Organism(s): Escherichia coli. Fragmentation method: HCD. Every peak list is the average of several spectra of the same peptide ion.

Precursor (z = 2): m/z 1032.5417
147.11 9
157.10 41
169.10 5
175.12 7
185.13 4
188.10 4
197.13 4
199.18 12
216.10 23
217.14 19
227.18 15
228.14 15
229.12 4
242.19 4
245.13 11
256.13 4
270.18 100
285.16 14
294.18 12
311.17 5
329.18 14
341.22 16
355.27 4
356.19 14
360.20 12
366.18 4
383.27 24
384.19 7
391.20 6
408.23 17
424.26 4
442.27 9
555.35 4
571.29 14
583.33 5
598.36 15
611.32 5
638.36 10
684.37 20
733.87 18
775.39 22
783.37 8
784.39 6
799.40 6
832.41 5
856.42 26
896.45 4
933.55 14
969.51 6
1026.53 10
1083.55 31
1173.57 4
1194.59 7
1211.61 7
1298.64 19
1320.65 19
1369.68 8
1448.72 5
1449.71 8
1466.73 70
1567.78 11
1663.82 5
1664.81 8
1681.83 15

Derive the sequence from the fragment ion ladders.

The precursor at m/z 1032.5417 with charge 2+ has a neutral mass of 2063.069 Da.

y ions, from the C-terminus, starting at water plus a proton (19.018):
y1 147.11: +128.09 = K
y2 294.18: +147.07 = F
y3 408.23: +114.05 = N
y4 571.29: +163.06 = Y
y5 684.37: +113.08 = L/I
y6 799.40: +115.03 = D
y7 856.42: +57.02 = G
y8 969.51: +113.09 = L/I
y9 1026.53: +57.02 = G
y10 1083.55: +57.02 = G
y11 1211.61: +128.06 = Q
y12 1298.64: +87.03 = S
y13 1369.68: +71.04 = A
y14 1466.73: +97.05 = P
y15 1567.78: +101.05 = T
y16 1681.83: +114.05 = N
MH+ - last y ion: 382.25 = an unresolved gap

b series, N-terminal end first, starting from the mass of a proton (1.007):
b? 157.10: +156.09 = perhaps R, or G + V (order unknown)
b? 270.18: +113.08 = L/I
b? 383.27: +113.09 = L/I
b? 598.36: +215.09 = perhaps N + T, or Q + S (order unknown)

Putting the steps together: (156.09 Da)LLNTPASQGGLGDLYNFK. This is not a full sequence. Any L could be I.

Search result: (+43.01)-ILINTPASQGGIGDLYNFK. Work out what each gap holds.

156.09 Da is (+43.01)-I, whose residues add up to 156.090.
Calculated mass 2063.069 Da; observed 2063.069 Da.

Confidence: very strong
Ions assigned: 147.11 (y1), 157.10 (b1), 169.10 (int PA), 188.10 (int NT-CO), 199.18 (int LI-CO), 216.10 (int NT), 227.18 (int LI), 228.14 (int IN), 229.12 (int DL), 242.19 (a2), 256.13 (int PAS), 270.18 (b2), 285.16 (int GGIG), 294.18 (y2), 311.17 (int INT-H2O), 329.18 (int INT), 341.22 (int LIN), 355.27 (a3), 356.19 (int QGGI), 383.27 (b3), 384.19 (int NTPA), 391.20 (y3-NH3), 408.23 (y3), 442.27 (int LINT), 571.29 (y4), 598.36 (b5), 684.37 (y5), 733.87 (y14^2), 775.39 (y15-H2O^2), 784.39 (y15^2), 799.40 (y6), 832.41 (y16-H2O^2), 856.42 (y7), 969.51 (y8), 1026.53 (y9), 1083.55 (y10), 1194.59 (y11-NH3), 1211.61 (y11), 1298.64 (y12), 1369.68 (y13), 1448.72 (y14-H2O), 1449.71 (y14-NH3), 1466.73 (y14), 1567.78 (y15), 1663.82 (y16-H2O), 1664.81 (y16-NH3), 1681.83 (y16)